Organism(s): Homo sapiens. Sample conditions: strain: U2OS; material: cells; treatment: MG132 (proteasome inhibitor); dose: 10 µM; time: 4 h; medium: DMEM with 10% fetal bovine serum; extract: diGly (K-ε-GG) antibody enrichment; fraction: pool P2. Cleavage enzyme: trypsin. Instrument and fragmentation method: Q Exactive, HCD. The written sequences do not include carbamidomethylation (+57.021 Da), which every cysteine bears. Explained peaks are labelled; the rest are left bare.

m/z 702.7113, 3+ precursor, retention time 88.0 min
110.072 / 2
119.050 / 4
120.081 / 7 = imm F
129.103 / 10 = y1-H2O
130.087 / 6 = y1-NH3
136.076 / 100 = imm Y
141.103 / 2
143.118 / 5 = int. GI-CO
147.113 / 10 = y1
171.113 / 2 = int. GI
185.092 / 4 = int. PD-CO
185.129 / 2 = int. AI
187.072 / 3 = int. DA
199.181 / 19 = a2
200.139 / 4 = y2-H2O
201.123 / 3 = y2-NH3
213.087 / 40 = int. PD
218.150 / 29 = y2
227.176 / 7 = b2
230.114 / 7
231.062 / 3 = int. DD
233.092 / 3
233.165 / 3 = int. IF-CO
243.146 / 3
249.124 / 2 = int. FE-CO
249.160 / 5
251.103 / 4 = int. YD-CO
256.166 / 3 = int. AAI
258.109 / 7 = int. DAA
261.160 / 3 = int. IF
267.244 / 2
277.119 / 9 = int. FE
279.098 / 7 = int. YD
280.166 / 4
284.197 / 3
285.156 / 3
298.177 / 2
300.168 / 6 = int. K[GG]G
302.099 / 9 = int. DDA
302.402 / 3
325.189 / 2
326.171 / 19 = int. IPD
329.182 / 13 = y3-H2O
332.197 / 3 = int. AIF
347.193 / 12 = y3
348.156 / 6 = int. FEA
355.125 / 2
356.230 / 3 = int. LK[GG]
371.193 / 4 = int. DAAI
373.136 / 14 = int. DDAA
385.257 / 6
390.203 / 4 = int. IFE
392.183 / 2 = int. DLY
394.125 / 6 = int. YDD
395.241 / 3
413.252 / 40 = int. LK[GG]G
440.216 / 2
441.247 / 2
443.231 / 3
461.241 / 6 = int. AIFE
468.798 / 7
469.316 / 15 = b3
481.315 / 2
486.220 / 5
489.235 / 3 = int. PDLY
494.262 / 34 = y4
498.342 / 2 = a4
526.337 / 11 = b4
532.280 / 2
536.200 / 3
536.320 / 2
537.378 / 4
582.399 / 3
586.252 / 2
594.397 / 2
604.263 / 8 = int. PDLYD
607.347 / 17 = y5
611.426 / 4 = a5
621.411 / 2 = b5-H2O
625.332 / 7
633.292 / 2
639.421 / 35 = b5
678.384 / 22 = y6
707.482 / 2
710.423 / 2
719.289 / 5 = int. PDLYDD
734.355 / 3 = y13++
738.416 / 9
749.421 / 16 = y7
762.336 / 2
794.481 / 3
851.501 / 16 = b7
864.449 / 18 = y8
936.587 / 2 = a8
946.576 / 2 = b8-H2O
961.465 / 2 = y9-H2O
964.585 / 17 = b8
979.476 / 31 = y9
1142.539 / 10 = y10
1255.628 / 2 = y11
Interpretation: LLK[GG]GIPDLYDDAAIFEAK
Probability: 0.99
PTMs: a diglycine remnant of ubiquitin on K3; Formula: C97H152N22O30; Intensity explained: 85%; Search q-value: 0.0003; Neutral mass: 2105.112 Da; Residues whose order the peaks leave open: P6-D7